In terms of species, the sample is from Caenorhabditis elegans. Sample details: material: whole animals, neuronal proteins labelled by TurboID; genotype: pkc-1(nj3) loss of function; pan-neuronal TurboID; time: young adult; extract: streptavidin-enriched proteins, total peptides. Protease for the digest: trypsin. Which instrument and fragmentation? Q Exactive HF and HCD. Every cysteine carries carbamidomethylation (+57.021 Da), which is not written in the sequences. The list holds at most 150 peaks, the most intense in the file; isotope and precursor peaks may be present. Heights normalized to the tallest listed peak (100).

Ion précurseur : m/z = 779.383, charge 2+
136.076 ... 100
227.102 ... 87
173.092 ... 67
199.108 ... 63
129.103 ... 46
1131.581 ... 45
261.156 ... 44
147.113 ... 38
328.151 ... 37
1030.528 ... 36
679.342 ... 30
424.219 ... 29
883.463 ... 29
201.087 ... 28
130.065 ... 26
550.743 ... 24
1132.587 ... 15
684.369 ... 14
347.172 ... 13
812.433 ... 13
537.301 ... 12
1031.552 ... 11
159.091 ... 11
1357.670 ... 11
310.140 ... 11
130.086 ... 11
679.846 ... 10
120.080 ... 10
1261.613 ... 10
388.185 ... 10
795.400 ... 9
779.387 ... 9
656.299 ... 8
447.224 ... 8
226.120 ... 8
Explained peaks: Y immonium (136.08), int(EP) (227.10), a2+ (173.09), int(EP-CO) (199.11), y1-H2O+ (129.10), y9+ (1131.58), y2+ (261.16), y1+ (147.11), int(PET) (328.15), y8+ (1030.53), y11++ (679.34), y3+ (424.22), y7+ (883.46), b2+ (201.09), y9+ M+1 (1132.59), y5+ (684.37), int(FAQ) (347.17), y6+ (812.43), y4+ (537.30), y11+ (1357.67), int(PET-H2O) (310.14), y1-NH3+ (130.09), y11++ M+1 (679.85), F immonium (120.08), y6-NH3+ (795.40), precursor++ (779.39)
Proposed peptide: AEPETFAQFLYNK
Confidence in the match: almost certain
Mods: none; Molecular formula: C73H104N16O22; Calculated monoisotopic mass: 1556.7511 Da; Cleavages seen: 10 of 12; Protein's organism: Caenorhabditis elegans; Precursor neutral mass: 1556.751 Da; Residues whose order the peaks leave open: A1-E2, P3-E4